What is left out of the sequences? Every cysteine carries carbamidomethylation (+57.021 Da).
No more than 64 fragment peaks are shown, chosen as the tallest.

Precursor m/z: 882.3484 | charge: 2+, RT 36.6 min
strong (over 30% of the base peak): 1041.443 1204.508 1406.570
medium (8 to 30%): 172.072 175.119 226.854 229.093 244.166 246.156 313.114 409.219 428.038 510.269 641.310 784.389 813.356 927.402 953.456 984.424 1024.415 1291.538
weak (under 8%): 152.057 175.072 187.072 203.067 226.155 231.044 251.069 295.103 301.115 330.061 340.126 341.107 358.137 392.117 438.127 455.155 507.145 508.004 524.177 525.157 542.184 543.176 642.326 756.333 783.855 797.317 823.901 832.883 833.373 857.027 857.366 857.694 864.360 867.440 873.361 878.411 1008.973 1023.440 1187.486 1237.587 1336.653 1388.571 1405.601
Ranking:
#1 GNGEN(+0.98)SYGGNGDMTYAR, 0.98
PTMs: deamidation on N5
From protein: Outer membrane porin F (ompF, P02931)
Location: 48-64
Measured neutral mass: 1762.682 Da
Interpreted peaks:
  1041.443 y10+
  1204.508 y11+
  1406.570 y13+
  984.424 y9+
  1291.538 y12+
  641.310 y5+
  813.356 y7+
  510.269 y4+
  175.119 y1+
  927.402 y8+
  246.156 y2+
  172.072 b2+
  409.219 y3+
  229.093 b3+
  1024.415 y10-NH3+
  756.333 y6+
  187.072 int GE
  341.107 b4-NH3+
  542.184 b6-H2O+
  340.126 b4-H2O+
  175.072 int N(+0.98)S-CO
  203.067 int N(+0.98)S
  1187.486 y11-NH3+
  455.155 b5-H2O+
  301.115 int NGE
  358.137 b4+
  1023.440 y10-H2O+

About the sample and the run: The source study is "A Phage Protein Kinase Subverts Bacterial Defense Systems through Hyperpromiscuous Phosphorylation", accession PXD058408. Sample: Escherichia coli. Sample details: material: cells. The digesting enzyme was trypsin. The technique used to fragment the peptides was HCD.